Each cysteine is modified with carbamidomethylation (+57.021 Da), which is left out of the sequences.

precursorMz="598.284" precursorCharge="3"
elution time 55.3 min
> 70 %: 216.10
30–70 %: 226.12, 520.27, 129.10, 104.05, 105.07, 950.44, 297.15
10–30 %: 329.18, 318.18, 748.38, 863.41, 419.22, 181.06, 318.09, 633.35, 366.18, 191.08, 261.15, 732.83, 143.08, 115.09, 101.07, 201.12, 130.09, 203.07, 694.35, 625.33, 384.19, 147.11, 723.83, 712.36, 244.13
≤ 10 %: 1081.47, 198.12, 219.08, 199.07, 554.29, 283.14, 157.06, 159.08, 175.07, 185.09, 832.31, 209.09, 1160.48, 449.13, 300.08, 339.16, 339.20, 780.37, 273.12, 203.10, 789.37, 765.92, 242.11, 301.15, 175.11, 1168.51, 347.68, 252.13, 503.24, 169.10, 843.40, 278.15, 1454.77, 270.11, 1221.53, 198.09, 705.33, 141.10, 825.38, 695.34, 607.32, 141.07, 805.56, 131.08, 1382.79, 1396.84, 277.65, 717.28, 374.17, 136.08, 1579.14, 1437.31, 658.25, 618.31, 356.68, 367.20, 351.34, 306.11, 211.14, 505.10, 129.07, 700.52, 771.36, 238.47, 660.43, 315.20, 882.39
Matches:
#1 SQLPQASMSDDITTGNK (near certain, 99%)
Molecular formula: C72H121N21O30S; Share of listed intensity explained: 80%; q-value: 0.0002; Protein match: Bm12956 (Bm12956, A0A0K0IWE1); Species: Brugia malayi; Neutral mass: 1791.830 Da; Order not fixed by the main ion series: S1-Q2, P4-Q5
Ion assignments: 101.07 imm Q, 104.05 imm M, 129.10 y1-H2O, 130.09 y1-NH3, 131.08 y2^2, 141.07 internal-AS-H2O, 147.11 y1, 159.08 internal-AS, 175.07 internal-SD-CO, 175.11 internal-TT-CO, 185.09 internal-TT-H2O, 191.08 internal-SM-CO, 198.09 b2-H2O, 198.12 internal-PQ-CO, 199.07 b2-NH3, 203.07 internal-SD, 203.10 internal-TT, 211.14 internal-LP, 216.10 b2, 219.08 internal-SM, 226.12 internal-PQ, 244.13 y2-NH3, 261.15 y2, 273.12 internal-TGN, 297.15 internal-PQA, 300.08 internal-SDD-H2O, 301.15 y3-NH3, 306.11 internal-SMS, 318.09 internal-SDD, 318.18 y3, 329.18 b3, 339.20 internal-QLP, 374.17 internal-TTGN, 384.19 internal-PQAS, 419.22 y4, 449.13 internal-MSDD, 503.24 y5-NH3, 520.27 y5, 554.29 b5, 607.32 b6-H2O, 625.33 b6, 633.35 y6, 694.35 b7-H2O, 712.36 b7, 723.83 y14-H2O^2, 732.83 y14^2, 748.38 y7, 780.37 y15-H2O^2, 789.37 y15^2, 825.38 b8-H2O, 843.40 b8, 863.41 y8, 950.44 y9, 1081.47 y10, 1160.48 b11, 1168.51 y11, 1221.53 y12-H2O

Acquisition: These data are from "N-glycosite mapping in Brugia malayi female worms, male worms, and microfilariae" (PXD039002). Organism(s): Brugia malayi. The sample: material: whole worms; time: adult female; treatment: PNGase F deglycosylation in 18O water; extract: total tryptic peptides (no enrichment). The protein sample was treated with trypsin for digestion. Spectra from Q Exactive, fragmentation method HCD.